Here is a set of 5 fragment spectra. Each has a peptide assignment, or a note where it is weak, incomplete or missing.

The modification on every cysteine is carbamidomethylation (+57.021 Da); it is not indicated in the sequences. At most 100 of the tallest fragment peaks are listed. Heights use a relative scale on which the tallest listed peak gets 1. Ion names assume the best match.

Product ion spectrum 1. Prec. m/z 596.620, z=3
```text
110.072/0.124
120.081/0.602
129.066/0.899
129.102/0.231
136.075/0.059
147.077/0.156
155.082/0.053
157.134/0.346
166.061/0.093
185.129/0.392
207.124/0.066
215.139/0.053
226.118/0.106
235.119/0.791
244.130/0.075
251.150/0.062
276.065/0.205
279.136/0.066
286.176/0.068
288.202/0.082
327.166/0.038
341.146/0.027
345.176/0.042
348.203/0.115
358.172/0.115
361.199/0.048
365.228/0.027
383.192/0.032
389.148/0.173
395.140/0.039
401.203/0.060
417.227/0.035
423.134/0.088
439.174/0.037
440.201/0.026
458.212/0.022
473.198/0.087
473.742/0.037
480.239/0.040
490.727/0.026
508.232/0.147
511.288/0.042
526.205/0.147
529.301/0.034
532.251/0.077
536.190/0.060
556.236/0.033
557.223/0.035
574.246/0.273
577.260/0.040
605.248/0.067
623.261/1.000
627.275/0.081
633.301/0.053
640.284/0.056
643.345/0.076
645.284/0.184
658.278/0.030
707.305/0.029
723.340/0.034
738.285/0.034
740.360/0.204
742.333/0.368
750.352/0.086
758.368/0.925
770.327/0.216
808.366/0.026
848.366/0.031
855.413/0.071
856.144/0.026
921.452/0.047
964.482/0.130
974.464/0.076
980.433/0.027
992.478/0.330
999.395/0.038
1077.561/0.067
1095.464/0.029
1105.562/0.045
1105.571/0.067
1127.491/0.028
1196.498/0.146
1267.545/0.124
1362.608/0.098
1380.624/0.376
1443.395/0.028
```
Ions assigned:
b2 185.129
b3 286.176
b4 401.203
b5 529.301
b6 643.345
b7 758.368
b8 855.413
b9 992.478
b10 1105.562
b11(2+) 633.301
b12 1380.624
y9-H2O 1127.491
b4-H2O 383.192
b5-H2O 511.288
b7-H2O 740.360
b9-H2O 974.464
b12-H2O 1362.608
a2 157.134
a9 964.482
internal TDK-H2O 327.166
internal TDK 345.176
internal PHL 348.203
internal DKN 358.172
internal LCD 389.148
internal CDF 423.134
internal DKND 473.198
internal PHLC 508.232
internal HLCD 526.205
internal PHLCD 623.261
internal PHLCDF 770.327
immonium H 110.072
immonium F 120.081
Candidate peptides: {"LATDKNDPHLCDFIE": "90%"}
Explained intensity: 53%
Protein: Ferritin heavy chain (Fth1, P09528)
Termini: one end was not made by the enzyme

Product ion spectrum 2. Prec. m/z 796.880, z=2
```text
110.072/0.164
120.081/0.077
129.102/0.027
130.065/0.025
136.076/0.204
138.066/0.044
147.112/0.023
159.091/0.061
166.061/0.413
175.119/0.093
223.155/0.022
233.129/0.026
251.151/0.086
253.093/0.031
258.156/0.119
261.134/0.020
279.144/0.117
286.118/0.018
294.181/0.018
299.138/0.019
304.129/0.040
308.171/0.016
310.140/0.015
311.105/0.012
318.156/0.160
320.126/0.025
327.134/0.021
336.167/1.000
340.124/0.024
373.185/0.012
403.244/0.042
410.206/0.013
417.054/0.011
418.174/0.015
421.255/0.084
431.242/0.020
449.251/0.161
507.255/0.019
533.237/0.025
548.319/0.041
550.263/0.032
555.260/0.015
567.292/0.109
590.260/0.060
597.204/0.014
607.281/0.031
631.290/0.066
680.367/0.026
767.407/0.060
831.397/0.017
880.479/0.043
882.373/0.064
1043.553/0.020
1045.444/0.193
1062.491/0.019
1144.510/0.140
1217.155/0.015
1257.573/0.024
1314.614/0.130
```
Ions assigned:
y1 175.119
y4 550.263
y5 607.281
y8 882.373
y9 1045.444
y10 1144.510
y12 1314.614
b1 166.061
b2 279.144
b3 336.167
b4 449.251
b5 548.319
y4-NH3 533.237
y5-NH3 590.260
b2-H2O 261.134
b3-H2O 318.156
b4-H2O 431.242
a1 138.066
a2 251.151
a3 308.171
a4 421.255
immonium H 110.072
immonium Y 136.076
Candidate peptides: {"[Formyl]-HIGLVYSGMGPDYR": "90%"}
Explained intensity: 74%
Protein: Proteasome subunit alpha type-2 (Psma2, P49722)

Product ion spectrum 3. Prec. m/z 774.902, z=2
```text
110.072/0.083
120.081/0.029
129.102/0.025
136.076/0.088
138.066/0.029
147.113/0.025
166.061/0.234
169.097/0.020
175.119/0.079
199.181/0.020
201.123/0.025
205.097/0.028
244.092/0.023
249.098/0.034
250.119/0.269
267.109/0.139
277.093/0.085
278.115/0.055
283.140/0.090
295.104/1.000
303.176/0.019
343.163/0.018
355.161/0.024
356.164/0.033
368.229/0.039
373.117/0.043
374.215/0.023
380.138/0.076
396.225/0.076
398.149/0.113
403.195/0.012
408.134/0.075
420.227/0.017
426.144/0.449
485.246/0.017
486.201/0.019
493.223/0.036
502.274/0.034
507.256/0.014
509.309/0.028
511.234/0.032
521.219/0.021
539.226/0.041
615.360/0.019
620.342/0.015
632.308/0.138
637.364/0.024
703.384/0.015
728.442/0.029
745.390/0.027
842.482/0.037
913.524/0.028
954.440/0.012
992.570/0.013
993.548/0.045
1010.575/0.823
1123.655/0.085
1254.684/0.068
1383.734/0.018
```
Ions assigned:
y1 175.119
y2 303.176
y3 374.215
y4 502.274
y5 615.360
y6 728.442
y7 842.482
y8 913.524
y9 1010.575
y10 1123.655
y11 1254.684
y12 1383.734
b1 166.061
b2 295.104
b3 426.144
b4 539.226
y4-NH3 485.246
y9-NH3 993.548
b2-H2O 277.093
b3-H2O 408.134
b4-H2O 521.219
a1 138.066
a2 267.109
a3 398.149
a4 511.234
internal PA 169.097
internal PAN 283.140
internal LPAN 396.225
internal PANLI 509.309
internal PANLIQ 637.364
immonium H 110.072
Candidate peptides: {"[Formyl]-HEMLPANLIQAQR": "90%"}
Explained intensity: 77%
Protein: 6-phosphogluconate dehydrogenase, decarboxylating (Pgd, Q9DCD0)

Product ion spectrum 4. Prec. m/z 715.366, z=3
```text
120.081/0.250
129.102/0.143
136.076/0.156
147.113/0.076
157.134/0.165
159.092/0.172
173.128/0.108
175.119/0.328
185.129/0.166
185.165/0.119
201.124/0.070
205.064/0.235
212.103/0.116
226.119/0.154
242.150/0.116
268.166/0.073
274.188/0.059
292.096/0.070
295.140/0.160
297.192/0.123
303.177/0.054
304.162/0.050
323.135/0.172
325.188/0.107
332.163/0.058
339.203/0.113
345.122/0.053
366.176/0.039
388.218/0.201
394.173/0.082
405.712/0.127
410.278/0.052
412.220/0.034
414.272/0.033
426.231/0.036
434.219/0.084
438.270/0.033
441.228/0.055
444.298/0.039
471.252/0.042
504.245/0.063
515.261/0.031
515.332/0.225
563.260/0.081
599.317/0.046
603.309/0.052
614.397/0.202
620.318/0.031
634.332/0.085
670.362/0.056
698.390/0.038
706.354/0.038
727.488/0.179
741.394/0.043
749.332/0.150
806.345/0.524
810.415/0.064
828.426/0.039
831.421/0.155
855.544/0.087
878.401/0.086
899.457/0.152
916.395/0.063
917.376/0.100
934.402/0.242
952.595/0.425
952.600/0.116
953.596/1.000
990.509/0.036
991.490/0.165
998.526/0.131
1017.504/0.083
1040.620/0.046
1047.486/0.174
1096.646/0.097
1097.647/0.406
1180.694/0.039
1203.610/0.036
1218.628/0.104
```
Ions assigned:
y1 175.119
y2 303.177
y3 434.219
y4 563.260
y6 749.332
y7 806.345
y8 934.402
y9 1047.486
b5 471.252
b6 599.317
b7 670.362
b8 741.394
b9 828.426
b10 899.457
b11 998.526
b15(2+) 698.390
y8-H2O 916.395
y8-NH3 917.376
b2-H2O 226.119
b9-H2O 810.415
b9-H2O(2+) 405.712
b10-H2O(2+) 441.228
Candidate peptides: {"KN[Deamidated]GAVQAASAVVLQGGEEMQR": "85%", "another sequence or form": "15%"}
Explained intensity: 27%
Protein: Xaa-Pro dipeptidase (Pepd, Q11136)

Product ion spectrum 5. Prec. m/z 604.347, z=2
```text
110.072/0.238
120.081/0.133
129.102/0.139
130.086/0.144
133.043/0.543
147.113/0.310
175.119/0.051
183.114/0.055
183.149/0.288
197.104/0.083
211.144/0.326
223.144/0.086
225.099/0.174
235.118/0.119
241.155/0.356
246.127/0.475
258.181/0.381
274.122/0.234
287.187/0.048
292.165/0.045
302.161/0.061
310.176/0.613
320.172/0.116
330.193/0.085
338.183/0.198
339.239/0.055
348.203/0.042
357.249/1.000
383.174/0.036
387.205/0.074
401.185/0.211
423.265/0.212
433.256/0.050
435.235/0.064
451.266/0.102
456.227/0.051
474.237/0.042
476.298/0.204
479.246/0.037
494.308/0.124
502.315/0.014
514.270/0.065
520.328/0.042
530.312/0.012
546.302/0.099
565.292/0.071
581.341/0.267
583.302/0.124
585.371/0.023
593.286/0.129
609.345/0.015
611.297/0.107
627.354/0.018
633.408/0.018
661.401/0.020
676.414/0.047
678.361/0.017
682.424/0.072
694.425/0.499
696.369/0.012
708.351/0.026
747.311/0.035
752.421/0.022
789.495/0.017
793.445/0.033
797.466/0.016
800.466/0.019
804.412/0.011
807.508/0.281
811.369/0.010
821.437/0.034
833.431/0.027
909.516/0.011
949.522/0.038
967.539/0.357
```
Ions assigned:
y1 147.113
y3 357.249
y4 494.308
y5 581.341
y6 694.425
y7 807.508
y8 967.539
b2 241.155
b3 401.185
b4 514.270
b5 627.354
y1-H2O 129.102
y1-NH3 130.086
y3-H2O 339.239
y4-H2O 476.298
y6-H2O 676.414
y7-H2O 789.495
y8-H2O 949.522
b2-H2O 223.144
b3-H2O 383.174
b5-H2O 609.345
b6-H2O 696.369
b7-H2O 833.431
internal PI-CO 183.149
internal SH-CO 197.104
internal PI 211.144
internal SH 225.099
internal HP 235.118
internal IC-CO 246.127
internal IC 274.122
internal LSH-H2O 320.172
internal LSH 338.183
internal HPI 348.203
internal ICI 387.205
internal LSHP 435.235
internal ILSH 451.266
internal CILS 474.237
immonium H 110.072
immonium C(cam) 133.043
Candidate peptides: {"[Formyl]-VICILSHPIK": "80%", "another sequence or form": "20%"}

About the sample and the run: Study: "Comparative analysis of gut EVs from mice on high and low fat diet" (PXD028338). The specimen is from Mus musculus. The study asks whether the gut senses metabolic changes and passes them to other tissues through extracellular vesicles. Small intestine-derived extracellular vesicles from mice fed a low-fat diet (healthy) or a high-fat diet (diet-induced prediabetes) were compared by label-free proteomics, with three mice per diet. Small intestine cultured overnight in EV-depleted RPMI; EVs isolated from the conditioned medium by differential ultracentrifugation and sucrose cushion; FASP trypsin digestion; nano-LC C18 Orbitrap positive-mode data-dependent top-15 HCD MS/MS. Recorded for this sample: material: small intestine-derived extracellular vesicles; treatment: high-fat diet; extract: ultracentrifugation and sucrose cushion EV pellet. The proteins underwent trypsin digestion. Which instrument? Q Exactive HF.